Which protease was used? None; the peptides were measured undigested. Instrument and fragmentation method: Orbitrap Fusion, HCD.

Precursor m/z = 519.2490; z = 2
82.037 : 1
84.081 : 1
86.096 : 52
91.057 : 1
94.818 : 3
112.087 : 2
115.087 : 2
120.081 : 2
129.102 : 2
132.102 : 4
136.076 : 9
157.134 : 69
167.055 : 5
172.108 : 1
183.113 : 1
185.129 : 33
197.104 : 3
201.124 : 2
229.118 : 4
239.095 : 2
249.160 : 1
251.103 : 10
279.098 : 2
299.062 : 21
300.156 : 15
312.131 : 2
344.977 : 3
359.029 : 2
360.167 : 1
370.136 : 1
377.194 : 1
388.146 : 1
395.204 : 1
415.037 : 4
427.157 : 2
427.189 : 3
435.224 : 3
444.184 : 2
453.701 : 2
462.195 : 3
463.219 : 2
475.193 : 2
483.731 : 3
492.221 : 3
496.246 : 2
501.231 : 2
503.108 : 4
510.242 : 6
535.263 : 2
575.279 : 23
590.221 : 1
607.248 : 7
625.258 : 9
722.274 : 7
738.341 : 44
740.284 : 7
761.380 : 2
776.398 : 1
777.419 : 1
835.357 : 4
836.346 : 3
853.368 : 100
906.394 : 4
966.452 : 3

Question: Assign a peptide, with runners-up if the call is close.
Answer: ALDYGRDDL
Probability correct: 99%

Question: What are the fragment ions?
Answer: 132.102 y1, 575.279 y5, 738.341 y6, 853.368 y7, 427.189 y7^2, 966.452 y8, 483.731 y8^2, 185.129 b2, 300.156 b3, 463.219 b4, 906.394 b8, 453.701 b8^2, 229.118 y2-H2O, 501.231 y4-NH3, 835.357 y7-H2O, 836.346 y7-NH3, 157.134 a2, 435.224 a4, 510.242 prec-H2O^2, 251.103 int(DY-CO), 279.098 int(DY), 377.194 int(YGR), 444.184 int(GRDD), 492.221 int(DYGR), 86.096 imm L/I, 112.087 imm R-NH3, 136.076 imm Y

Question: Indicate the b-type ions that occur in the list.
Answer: b2, b3, b4 and b8.

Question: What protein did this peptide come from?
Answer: ER membrane protein complex subunit 2 (EMC2, Q15006), residues 63 to 71.

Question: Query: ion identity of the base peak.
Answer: The ion y7 accounts for m/z 853.368: the last 7 residues (DYGRDDL), charge 1+.